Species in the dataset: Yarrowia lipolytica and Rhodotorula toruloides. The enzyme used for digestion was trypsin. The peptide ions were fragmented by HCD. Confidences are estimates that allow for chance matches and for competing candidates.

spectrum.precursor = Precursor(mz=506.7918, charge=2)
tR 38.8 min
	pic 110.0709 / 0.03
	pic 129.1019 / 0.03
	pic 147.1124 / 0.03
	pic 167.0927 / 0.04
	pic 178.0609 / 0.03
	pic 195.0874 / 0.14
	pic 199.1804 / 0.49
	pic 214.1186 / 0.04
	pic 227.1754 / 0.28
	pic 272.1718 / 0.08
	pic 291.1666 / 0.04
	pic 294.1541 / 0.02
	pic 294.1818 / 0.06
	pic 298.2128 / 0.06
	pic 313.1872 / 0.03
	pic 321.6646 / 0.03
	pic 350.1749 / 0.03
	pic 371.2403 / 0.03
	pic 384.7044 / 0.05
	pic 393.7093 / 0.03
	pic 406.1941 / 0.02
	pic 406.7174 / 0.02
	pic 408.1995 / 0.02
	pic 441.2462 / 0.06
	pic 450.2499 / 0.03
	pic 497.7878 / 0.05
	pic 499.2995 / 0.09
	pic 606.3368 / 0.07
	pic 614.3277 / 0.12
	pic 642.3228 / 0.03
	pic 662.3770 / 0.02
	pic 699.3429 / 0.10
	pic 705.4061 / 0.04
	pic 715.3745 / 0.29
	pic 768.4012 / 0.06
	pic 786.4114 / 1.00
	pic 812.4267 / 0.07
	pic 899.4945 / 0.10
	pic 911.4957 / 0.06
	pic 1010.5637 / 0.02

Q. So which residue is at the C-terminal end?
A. R, arginine.

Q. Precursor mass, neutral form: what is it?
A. Take the m/z, subtract 1.00728, multiply what remains by 2, and you get 1011.569 Da.

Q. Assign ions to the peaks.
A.
ion	m/z
a(2)	199.1804
b(2)	227.1754
y(2)	272.1718
b(3)	298.2128
y(3)	371.2403
y(7)-18(2+)	384.7044
y(7)(2+)	393.7093
y(8)-18(2+)	441.2462
y(8)(2+)	450.2499
p-18(2+)	497.7878
y(4)	499.2995
y(5)	614.3277
y(6)	715.3745
y(7)-18	768.4012
y(7)	786.4114
y(8)	899.4945

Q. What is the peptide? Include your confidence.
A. LLATDQVPR
Est. probability: 0.99
Apparently also in the isolation window: GHVNVVVIGHVDSGK [z=3] - y(1) 147.1124, b(2) 195.0874, y(3) 291.1666, b(3) 294.1541, y(4) 406.1941, b(4) 408.1995, b(6) 606.3368, y(6) 642.3228, y(7) 699.3429, b(7) 705.4061, y(8) 812.4267, y(9) 911.4957, y(10) 1010.5637